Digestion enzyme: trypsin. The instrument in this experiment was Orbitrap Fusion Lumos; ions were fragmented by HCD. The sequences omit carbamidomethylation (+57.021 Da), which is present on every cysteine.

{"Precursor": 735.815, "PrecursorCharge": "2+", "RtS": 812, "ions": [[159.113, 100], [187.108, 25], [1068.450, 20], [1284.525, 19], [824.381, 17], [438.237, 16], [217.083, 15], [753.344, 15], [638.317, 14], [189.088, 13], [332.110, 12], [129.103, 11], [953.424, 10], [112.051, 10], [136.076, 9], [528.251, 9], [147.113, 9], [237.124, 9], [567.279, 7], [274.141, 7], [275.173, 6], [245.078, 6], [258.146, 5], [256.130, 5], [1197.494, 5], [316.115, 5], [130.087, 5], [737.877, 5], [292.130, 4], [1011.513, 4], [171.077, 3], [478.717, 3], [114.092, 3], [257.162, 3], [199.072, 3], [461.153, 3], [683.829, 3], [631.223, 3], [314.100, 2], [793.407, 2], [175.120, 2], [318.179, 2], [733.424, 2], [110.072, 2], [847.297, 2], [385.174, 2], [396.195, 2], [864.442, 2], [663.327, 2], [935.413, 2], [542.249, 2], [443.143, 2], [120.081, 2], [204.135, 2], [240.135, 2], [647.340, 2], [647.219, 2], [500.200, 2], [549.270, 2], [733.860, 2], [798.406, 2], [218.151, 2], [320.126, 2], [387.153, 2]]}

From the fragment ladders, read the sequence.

The precursor sits at m/z 735.815 with charge 2+, so the neutral mass is 1469.615 Da.

Start at 19.018 (water plus a proton) and follow the y series from the C-terminus:
y1 147.113: +128.095 = K
y2 275.173: +128.060 = Q
y3 438.237: +163.064 = Y
y4 567.279: +129.042 = E
y5 638.317: +71.038 = A
y6 753.344: +115.027 = D
y7 824.381: +71.037 = A
y8 953.424: +129.043 = E
y9 1068.450: +115.026 = D
y10 1197.494: +129.044 = E
y11 1284.525: +87.031 = S
The last y ion falls 186.10 short of MH+, which corresponds to a gap consistent with W, or S + V

b ladder, read from the N-terminal end, beginning with a proton (1.007):
b2 187.108: +186.101 = a gap consistent with S + V
b3 274.141: +87.033 = S

Reading, N- to C-terminus: <186.101>SEDEADAEYQK (unresolved stretches are given as masses).

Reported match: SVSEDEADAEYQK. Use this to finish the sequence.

186.101: SV, 186.100 by calculation
Total: 1469.616 Da calculated, 1469.615 Da from the precursor.

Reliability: firm
Matched peaks: 129.103 [y1-H2O]; 130.087 [y1-NH3]; 136.076 [Imm-Y]; 147.113 [y1]; 159.113 [a2]; 187.108 [b2]; 189.088 [internal SE-CO]; 199.072 [internal SE-H2O]; 217.083 [internal SE]; 245.078 [internal ED]; 256.130 [b3-H2O]; 257.162 [y2-H2O]; 258.146 [y2-NH3]; 274.141 [b3]; 275.173 [y2]; 292.130 [internal YQ]; 314.100 [internal SED-H2O]; 316.115 [internal DEA]; 332.110 [internal SED]; 385.174 [b4-H2O]; 387.153 [internal EADA]; 438.237 [y3]; 461.153 [internal SEDE]; 500.200 [b5-H2O]; 549.270 [y4-H2O]; 567.279 [y4]; 638.317 [y5]; 753.344 [y6]; 824.381 [y7]; 935.413 [y8-H2O]; 953.424 [y8]; 1068.450 [y9]; 1197.494 [y10]; 1284.525 [y11]